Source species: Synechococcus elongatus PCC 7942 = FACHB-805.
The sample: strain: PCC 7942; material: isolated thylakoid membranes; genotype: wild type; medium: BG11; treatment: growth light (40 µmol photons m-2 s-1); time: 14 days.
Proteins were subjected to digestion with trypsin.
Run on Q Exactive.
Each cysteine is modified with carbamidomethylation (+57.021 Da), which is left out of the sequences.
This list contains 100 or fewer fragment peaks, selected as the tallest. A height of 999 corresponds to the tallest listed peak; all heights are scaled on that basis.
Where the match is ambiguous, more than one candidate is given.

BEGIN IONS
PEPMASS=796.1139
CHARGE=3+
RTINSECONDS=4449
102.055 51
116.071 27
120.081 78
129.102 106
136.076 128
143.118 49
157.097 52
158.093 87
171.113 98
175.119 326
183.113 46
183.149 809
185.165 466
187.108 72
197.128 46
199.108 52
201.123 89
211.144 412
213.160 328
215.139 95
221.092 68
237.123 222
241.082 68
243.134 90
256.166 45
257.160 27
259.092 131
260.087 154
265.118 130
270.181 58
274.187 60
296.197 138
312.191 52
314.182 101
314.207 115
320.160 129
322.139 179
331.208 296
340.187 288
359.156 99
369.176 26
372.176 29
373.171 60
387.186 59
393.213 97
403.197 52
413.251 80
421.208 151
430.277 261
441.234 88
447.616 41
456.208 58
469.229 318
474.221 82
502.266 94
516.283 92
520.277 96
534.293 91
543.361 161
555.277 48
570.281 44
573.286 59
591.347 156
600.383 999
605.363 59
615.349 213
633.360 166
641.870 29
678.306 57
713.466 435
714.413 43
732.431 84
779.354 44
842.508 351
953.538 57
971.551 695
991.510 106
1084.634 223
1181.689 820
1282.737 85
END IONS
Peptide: LVTYGVVSGDITPIEEIGIVGVR
Posterior probability: 99%
Alternative assignments: -
Mods: none
Formula: C108H180N26O34
Calculated monoisotopic mass: 2385.3155 Da
Mass error: +1.8 ppm
Matched intensity: 93%
Backbone bonds with an ion: 18 of 22
Protein: Allophycocyanin alpha chain (apcA, P06112)
Position in protein: 91-113
Neutral mass: 2385.320 Da
Order not shown by the fragments: L1-V2, Y4-G5, S8-D10
Matched peaks: y1+ at 175.119, y2+ at 274.187, y3+ at 331.208, y4+ at 430.277, y5+ at 543.361, y6+ at 600.383, y7+ at 713.466, y8+ at 842.508, y9+ at 971.551, y10+ at 1084.634, y11+ at 1181.689, y11++ at 591.347, y12+ at 1282.737, y12++ at 641.870, b2+ at 213.160, b3+ at 314.207, b5+ at 534.293, b6+ at 633.360, b7+ at 732.431, b10+ at 991.510, y1-NH3+ at 158.093, y2-NH3+ at 257.160, y3-NH3+ at 314.182, y4-NH3+ at 413.251, y9-H2O+ at 953.538, b3-H2O+ at 296.197, b5-H2O+ at 516.283, b6-H2O+ at 615.349, b7-H2O+ at 714.413, a2+ at 185.165, a6+ at 605.363, internal GV-CO at 129.102, internal IG-CO at 143.118, internal GV at 157.097, internal IG at 171.113, internal VT-H2O at 183.113, internal PI-CO at 183.149, internal VS at 187.108, internal IT-H2O at 197.128, internal TP at 199.108, internal VT at 201.123, internal PI at 211.144, internal IT at 215.139, internal YG at 221.092, internal TY-CO at 237.123, internal EE-H2O at 241.082, internal IE at 243.134, internal GVV at 256.166, internal EE at 259.092, internal SGD at 260.087, internal TY at 265.118, internal GIV at 270.181, internal ITP at 312.191, internal YGV at 320.160, internal TYG at 322.139, internal PIE at 340.187, internal VSGD at 359.156, internal IEE at 372.176, internal SGDI at 373.171, internal GDIT at 387.186, internal VTYG at 421.208, internal TPIE at 441.234, internal PIEE at 469.229, E immonium at 102.055, Y immonium at 136.076